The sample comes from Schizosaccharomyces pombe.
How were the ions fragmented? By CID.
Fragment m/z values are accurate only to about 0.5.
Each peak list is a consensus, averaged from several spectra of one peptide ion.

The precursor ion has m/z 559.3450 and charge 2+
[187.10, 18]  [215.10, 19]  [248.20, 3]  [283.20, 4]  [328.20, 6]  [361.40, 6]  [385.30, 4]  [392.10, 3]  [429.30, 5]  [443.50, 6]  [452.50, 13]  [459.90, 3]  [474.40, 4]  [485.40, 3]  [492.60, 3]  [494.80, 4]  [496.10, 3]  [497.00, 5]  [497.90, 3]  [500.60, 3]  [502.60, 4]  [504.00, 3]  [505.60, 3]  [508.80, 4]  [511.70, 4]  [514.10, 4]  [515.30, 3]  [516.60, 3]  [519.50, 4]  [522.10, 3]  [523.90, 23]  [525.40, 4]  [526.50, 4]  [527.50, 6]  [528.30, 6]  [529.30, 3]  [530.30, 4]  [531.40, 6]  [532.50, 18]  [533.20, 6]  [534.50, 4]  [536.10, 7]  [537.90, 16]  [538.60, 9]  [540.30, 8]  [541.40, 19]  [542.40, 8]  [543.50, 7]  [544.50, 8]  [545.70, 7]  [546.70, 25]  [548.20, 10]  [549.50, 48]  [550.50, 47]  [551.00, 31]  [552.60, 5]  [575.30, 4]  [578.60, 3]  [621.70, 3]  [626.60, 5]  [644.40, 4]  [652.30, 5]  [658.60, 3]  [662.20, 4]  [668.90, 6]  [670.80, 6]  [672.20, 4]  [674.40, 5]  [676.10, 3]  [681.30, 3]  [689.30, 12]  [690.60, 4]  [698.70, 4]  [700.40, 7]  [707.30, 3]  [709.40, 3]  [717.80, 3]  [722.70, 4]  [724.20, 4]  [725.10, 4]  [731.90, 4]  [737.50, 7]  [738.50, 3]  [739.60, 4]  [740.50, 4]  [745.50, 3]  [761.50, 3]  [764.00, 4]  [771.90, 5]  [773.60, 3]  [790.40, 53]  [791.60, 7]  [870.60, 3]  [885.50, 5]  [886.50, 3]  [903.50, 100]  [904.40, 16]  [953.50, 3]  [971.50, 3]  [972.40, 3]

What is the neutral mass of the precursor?
1116.675 Da, obtained as 2 × (m/z − 1.00728).

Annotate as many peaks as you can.
a2 (187.10), b2 (215.10), y2 (248.20), b3 (328.20), b4 (429.30), y8++ (452.50), y5 (575.30), b6 (644.40), y6 (689.30), y7 (790.40), y7 M+1 (791.60), y8-H2O (885.50), y8 (903.50), y8 M+1 (904.40), b9-H2O (953.50), b9 (971.50)

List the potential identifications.
TLITNTILTK
Conf.: confident